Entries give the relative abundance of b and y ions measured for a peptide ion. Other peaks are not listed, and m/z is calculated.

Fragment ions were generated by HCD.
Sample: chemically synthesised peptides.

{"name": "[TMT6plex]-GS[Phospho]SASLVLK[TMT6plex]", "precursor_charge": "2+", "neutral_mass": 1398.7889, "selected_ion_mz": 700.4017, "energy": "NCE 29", "peaks": [[287.192, 230, "b1"], [376.276, 999, "y1"], [454.190, 549, "b2"], [489.360, 819, "y2"], [541.222, 80, "b3"], [588.428, 490, "y3"], [612.259, 290, "b4"], [699.291, 60, "b5"], [701.512, 290, "y4"], [788.544, 440, "y5"], [812.375, 100, "b6"], [859.581, 210, "y6"], [911.444, 330, "b7"], [946.613, 719, "y7"], [1024.528, 220, "b8"], [1113.612, 30, "y8"]]}

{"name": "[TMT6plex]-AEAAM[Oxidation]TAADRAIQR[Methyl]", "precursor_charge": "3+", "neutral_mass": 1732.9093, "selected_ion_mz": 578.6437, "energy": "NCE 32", "peaks": [[189.135, 490, "y1"], [301.207, 70, "b1"], [317.193, 50, "y2"], [329.211, 999, "y5 2+"], [386.725, 20, "y6 2+"], [422.243, 10, "y7 2+"], [430.250, 100, "b2"], [430.277, 50, "y3"], [457.762, 270, "y8 2+"], [501.287, 110, "b3"], [501.314, 110, "y4"], [508.286, 60, "y9 2+"], [572.324, 370, "b4"], [617.308, 30, "b10 2+"], [652.827, 30, "b11 2+"], [652.841, 60, "y12 2+"], [657.415, 20, "y5"], [709.369, 110, "b12 2+"], [719.360, 60, "b5"], [773.398, 240, "b13 2+"], [820.407, 30, "b6"], [1077.508, 80, "b9"]]}

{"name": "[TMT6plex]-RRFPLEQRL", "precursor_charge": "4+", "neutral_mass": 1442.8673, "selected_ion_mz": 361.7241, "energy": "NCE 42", "peaks": [[132.102, 241, "y1"], [181.462, 586, "b2 3+"], [193.639, 310, "b1 2+"], [230.485, 34, "b3 3+"], [262.836, 172, "b4 3+"], [271.690, 310, "b2 2+"], [273.156, 34, "y4 2+"], [288.203, 379, "y2"], [300.531, 103, "b5 3+"], [343.545, 138, "b6 3+"], [386.231, 69, "b7 3+"], [393.750, 276, "b4 2+"], [416.262, 896, "y3"], [450.292, 103, "b5 2+"], [514.814, 138, "b6 2+"], [545.304, 999, "y4"], [578.843, 34, "b7 2+"], [658.388, 172, "y5"], [755.441, 103, "y6"]]}

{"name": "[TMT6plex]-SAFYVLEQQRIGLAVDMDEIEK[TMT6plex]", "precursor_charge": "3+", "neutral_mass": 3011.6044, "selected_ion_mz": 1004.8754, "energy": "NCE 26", "peaks": [[376.276, 285, "y1"], [505.318, 143, "y2"], [618.402, 143, "y3"], [747.445, 428, "y4"], [903.509, 143, "b14 2+"], [953.043, 285, "b15 2+"], [987.530, 428, "y15 2+"], [993.512, 856, "y6"], [1010.557, 999, "b16 2+"], [1039.566, 143, "b7"], [1108.593, 285, "y17 2+"], [1133.591, 714, "b18 2+"], [1198.112, 143, "b19 2+"], [1254.654, 143, "b20 2+"], [1319.175, 143, "b21 2+"]]}

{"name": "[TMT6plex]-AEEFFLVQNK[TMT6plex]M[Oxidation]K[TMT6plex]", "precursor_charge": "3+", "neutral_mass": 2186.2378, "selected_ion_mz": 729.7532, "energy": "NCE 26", "peaks": [[301.207, 333, "b1"], [376.276, 472, "y1"], [430.250, 527, "b2"], [440.788, 194, "y3 2+"], [497.810, 361, "y4 2+"], [523.311, 333, "y2"], [559.292, 583, "b3"], [561.839, 833, "y5 2+"], [611.373, 666, "y6 2+"], [667.915, 222, "y7 2+"], [706.361, 666, "b4"], [741.449, 305, "y8 2+"], [814.984, 749, "y9 2+"], [832.974, 999, "b10 2+"], [853.429, 943, "b5"], [879.505, 583, "y10 2+"], [880.569, 166, "y3"], [906.492, 472, "b11 2+"], [944.026, 638, "y11 2+"], [966.513, 971, "b6"], [994.612, 416, "y4"], [1065.582, 721, "b7"], [1122.671, 389, "y5"], [1193.640, 250, "b8"], [1307.683, 166, "b9"]]}

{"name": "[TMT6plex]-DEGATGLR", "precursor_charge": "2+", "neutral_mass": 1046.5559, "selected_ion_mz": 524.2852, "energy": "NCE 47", "peaks": [[175.119, 999, "y1"], [288.203, 60, "y2"], [345.197, 310, "b1"], [474.240, 260, "b2"], [517.309, 40, "y5"], [531.261, 400, "b3"], [602.298, 310, "b4"], [703.373, 450, "y7"], [760.367, 300, "b6"], [873.452, 40, "b7"]]}

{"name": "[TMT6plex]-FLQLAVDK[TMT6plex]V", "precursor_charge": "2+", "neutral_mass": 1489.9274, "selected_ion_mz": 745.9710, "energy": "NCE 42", "peaks": [[377.239, 999, "b1"], [475.344, 879, "y2"], [490.323, 539, "b2"], [590.371, 420, "y3"], [618.381, 809, "b3"], [687.431, 30, "b8 2+"], [689.440, 210, "y4"], [731.465, 340, "b4"], [760.477, 240, "y5"], [802.502, 330, "b5"], [873.561, 150, "y6"], [901.571, 90, "b6"], [1001.619, 60, "y7"], [1016.598, 150, "b7"], [1114.703, 70, "y8"]]}